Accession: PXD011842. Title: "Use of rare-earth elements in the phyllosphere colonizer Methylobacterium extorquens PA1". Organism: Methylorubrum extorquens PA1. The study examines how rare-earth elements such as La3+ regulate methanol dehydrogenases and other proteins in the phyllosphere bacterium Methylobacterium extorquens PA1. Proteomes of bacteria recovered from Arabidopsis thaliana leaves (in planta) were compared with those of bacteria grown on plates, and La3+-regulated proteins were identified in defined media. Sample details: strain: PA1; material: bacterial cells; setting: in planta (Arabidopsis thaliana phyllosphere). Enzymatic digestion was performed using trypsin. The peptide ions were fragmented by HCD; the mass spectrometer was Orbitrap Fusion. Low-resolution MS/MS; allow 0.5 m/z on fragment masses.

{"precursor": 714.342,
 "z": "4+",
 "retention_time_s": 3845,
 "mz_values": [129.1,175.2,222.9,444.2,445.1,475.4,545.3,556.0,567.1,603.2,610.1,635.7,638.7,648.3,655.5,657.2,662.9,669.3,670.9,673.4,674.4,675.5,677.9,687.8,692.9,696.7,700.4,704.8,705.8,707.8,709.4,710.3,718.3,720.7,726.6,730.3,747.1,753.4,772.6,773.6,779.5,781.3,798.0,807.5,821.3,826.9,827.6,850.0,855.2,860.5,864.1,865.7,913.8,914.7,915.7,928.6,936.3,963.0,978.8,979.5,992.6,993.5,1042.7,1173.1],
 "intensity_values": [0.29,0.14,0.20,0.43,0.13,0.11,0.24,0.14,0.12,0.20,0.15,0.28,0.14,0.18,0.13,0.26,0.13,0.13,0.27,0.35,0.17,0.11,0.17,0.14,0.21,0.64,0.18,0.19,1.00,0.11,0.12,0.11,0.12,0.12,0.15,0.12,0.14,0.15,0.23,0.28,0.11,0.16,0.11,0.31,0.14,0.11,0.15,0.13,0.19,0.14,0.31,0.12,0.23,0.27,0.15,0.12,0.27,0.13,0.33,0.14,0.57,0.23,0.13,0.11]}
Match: GAEPFDDFRPQVHDSDGLVVQTPGDR
Confidence: 90%
Fragment annotation:
129.1,b2
175.2,y1
444.2,y4
445.1,y4 iso1
545.3,y5
567.1,b15+++ or b10++
673.4,y6
674.4,y6 iso1
747.1,y20+++
772.6,y7
850.0,b15++
936.3,b17++
992.6,b18++